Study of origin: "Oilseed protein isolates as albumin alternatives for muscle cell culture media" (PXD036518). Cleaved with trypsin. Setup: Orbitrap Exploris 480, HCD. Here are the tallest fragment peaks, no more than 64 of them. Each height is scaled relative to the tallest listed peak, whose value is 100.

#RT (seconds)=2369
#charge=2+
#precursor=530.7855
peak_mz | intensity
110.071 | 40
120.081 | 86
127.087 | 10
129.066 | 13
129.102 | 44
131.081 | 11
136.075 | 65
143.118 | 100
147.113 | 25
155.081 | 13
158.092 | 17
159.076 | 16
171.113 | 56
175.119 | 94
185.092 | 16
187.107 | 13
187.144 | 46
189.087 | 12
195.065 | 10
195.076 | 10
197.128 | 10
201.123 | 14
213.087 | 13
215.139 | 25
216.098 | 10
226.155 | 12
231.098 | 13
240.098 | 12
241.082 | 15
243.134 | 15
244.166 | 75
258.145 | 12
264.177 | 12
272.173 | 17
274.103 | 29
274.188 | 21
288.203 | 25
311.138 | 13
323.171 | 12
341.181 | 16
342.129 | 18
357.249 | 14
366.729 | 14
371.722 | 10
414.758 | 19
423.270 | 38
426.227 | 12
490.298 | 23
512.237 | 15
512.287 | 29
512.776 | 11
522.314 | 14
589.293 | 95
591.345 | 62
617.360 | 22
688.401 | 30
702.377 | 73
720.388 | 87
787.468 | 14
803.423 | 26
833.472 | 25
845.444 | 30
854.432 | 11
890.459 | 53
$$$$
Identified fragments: 175.119 is y1 +R; 274.188 is y2 +V; 589.293 is y5 +GEE; 702.377 is y6 +I; 803.423 is y7 +T; 890.459 is y8 +S; 171.113 is b2 +GL; 258.145 is b3 +S; 158.092 is y1-NH3; 341.181 is b4-H2O; 143.118 is a2
Match: GLSTIGEEVR (very likely)
Mods: none
Theoretical neutral mass: 1059.5560 Da
Backbone bonds with an ion: 6 of 9
Precursor neutral mass: 1059.556 Da